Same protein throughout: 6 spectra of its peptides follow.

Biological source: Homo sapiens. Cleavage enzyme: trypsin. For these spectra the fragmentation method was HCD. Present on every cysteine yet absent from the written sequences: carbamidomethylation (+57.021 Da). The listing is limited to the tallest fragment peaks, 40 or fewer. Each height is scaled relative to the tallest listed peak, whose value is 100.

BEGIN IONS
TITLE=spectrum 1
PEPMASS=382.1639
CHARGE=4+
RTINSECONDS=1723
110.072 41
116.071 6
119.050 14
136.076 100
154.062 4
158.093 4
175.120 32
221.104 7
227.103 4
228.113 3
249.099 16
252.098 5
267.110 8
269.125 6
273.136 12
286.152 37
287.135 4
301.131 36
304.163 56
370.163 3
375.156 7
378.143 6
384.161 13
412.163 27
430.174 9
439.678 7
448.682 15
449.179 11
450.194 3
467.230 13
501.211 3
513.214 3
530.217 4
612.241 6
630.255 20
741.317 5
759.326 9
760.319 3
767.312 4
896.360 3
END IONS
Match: HYEAEHEYYER, confident
Assigned peaks: imm. Y (136.08), y2 (304.16), imm. H (110.07), y2-H2O (286.15), b2 (301.13), y1 (175.12), b3-H2O (412.16), b5 (630.26), int. EH-H2O (249.10), b7++ (448.68), y3 (467.23), b6++ (384.16), a2 (273.14), b3 (430.17), int. EH (267.11), b6-H2O++ (375.16), b7-H2O++ (439.68), b5-H2O (612.24), y5-H2O (741.32), y2-NH3 (287.14), y1-NH3 (158.09), b6 (767.31), b8++ (530.22), b7 (896.36), b4 (501.21)

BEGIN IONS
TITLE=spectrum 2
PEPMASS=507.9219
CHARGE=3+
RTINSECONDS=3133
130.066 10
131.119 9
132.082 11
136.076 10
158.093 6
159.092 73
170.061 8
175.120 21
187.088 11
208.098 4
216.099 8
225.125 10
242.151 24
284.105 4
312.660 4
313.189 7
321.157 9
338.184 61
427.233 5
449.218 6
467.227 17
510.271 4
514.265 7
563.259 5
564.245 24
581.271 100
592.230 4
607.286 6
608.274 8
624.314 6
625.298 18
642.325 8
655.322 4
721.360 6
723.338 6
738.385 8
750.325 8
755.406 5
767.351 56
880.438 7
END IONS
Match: LQANTNLWNEYR, confident
Assigned peaks: y4 (581.27), imm. W (159.09), y2 (338.18), y5 (767.35), y4-NH3 (564.25), b2 (242.15), y1 (175.12), b6-NH3 (625.30), y3 (467.23), imm. Y (136.08), b2-NH3 (225.13), y2-NH3 (321.16), int. NT (216.10), y5-NH3 (750.33), b7-NH3 (738.39), b6 (642.33), y6 (880.44), b3 (313.19), b6-H2O (624.31), y1-NH3 (158.09), y3-H2O (449.22), y4-H2O (563.26), b4 (427.23), b7 (755.41), b5-H2O (510.27)

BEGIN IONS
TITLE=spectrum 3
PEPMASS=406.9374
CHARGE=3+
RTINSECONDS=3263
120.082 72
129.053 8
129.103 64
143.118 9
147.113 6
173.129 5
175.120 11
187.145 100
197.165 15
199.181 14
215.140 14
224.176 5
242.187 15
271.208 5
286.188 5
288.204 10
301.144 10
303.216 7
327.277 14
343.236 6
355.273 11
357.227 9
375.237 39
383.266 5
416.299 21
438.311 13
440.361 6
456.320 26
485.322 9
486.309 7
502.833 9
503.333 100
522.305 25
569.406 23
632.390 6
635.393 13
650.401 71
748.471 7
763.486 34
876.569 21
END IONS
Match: TLKLIFSLRK, confident
Assigned peaks: a2 (187.15), y4 (503.33), imm. F (120.08), y5 (650.40), y1-H2O (129.10), y6 (763.49), b4 (456.32), b5 (569.41), y3 (416.30), y7 (876.57), int. LK (242.19), b2 (215.14), b4-H2O (438.31), int. LKL (355.27), int. SLR (357.23), y8++ (502.83), y4-H2O (485.32), y4-NH3 (486.31), y2 (303.22), y5-H2O (632.39), b3 (343.24), y1 (147.11), y2-NH3 (286.19)

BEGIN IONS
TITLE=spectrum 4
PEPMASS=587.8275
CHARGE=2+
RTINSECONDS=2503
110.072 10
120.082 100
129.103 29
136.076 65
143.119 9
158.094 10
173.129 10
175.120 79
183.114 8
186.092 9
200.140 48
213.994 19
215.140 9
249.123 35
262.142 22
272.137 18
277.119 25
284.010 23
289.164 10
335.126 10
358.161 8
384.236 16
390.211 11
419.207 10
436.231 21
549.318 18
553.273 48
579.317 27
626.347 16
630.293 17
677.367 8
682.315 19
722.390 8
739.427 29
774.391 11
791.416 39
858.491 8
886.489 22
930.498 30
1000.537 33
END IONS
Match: NLRNQLFNR, confident
Assigned peaks: imm. F (120.08), y1 (175.12), a2 (200.14), y6 (791.42), b8 (1000.54), y7-NH3 (930.50), b6 (739.43), p-NH3++ (579.32), b7 (886.49), y3 (436.23), y4 (549.32), y2-NH3 (272.14), b5 (626.35), b3 (384.24), y6-NH3 (774.39), y1-NH3 (158.09), y3-NH3 (419.21), y2 (289.16), b6-NH3 (722.39), y5 (677.37)

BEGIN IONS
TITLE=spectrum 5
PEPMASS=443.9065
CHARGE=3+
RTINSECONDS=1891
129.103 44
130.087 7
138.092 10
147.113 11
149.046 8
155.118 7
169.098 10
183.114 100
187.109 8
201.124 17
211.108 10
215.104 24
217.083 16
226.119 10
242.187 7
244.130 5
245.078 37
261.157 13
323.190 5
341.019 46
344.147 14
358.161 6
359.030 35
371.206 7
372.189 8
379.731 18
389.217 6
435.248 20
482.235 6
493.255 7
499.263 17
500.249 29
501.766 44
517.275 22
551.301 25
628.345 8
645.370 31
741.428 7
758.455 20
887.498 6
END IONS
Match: EVVDELKQQNK, confident
Assigned peaks: y1-H2O (129.10), y8++ (501.77), int. DE (245.08), y5 (645.37), y4-NH3 (500.25), y9++ (551.30), int. VD (215.10), y4 (517.28), y7-H2O++ (435.25), y6 (758.46), y6++ (379.73), a2 (201.12), y4-H2O (499.26), int. DE-CO (217.08), int. VDE (344.15), y2 (261.16), y1 (147.11), b2-H2O (211.11), y3-NH3 (372.19), int. VD-CO (187.11), y5-NH3 (628.35), int. LK (242.19), y8-NH3++ (493.26), y1-NH3 (130.09), y3-H2O (371.21), y6-NH3 (741.43), int. DEL (358.16), y3 (389.22), y7 (887.50), y5++ (323.19), y2-NH3 (244.13)

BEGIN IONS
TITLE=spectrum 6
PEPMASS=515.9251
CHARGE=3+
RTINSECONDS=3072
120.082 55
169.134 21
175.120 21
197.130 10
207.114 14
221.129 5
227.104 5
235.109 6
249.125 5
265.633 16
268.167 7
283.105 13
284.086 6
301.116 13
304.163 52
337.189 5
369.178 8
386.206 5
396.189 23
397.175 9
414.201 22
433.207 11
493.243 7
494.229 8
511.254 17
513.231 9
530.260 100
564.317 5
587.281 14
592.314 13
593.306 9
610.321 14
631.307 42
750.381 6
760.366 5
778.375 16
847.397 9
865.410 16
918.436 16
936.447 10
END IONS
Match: QGDLPVASFTPEER, confident
Assigned peaks: y4 (530.26), imm. F (120.08), y2 (304.16), y5 (631.31), b4-H2O (396.19), b4 (414.20), int. PV-CO (169.13), y1 (175.12), b5 (511.25), y4++ (265.63), y7 (865.41), y8-H2O (918.44), y6 (778.38), b6 (610.32), int. SF-CO (207.11), b6-H2O (592.31), b3-H2O (283.11), b3 (301.12), y3 (433.21), int. PV (197.13), y8 (936.45), b4-NH3 (397.18), y4-NH3 (513.23), y7-H2O (847.40), b5-NH3 (494.23), int. PVA (268.17), b5-H2O (493.24), b8-H2O (750.38), b3-NH3 (284.09), int. SF (235.11), int. FT (249.13), int. PE (227.10), y6-H2O (760.37), a4 (386.21), int. FT-CO (221.13)

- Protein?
  EPM2A-interacting protein 1 (EPM2AIP1, Q7L775).

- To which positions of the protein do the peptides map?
  HYEAEHEYYER (57-67), QGDLPVASFTPEER (83-96), NLRNQLFNR (160-168), TLKLIFSLRK (347-356), EVVDELKQQNK (439-449), LQANTNLWNEYR (510-521).

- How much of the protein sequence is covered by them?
  The covered part amounts to 67 of 607 residues (11%).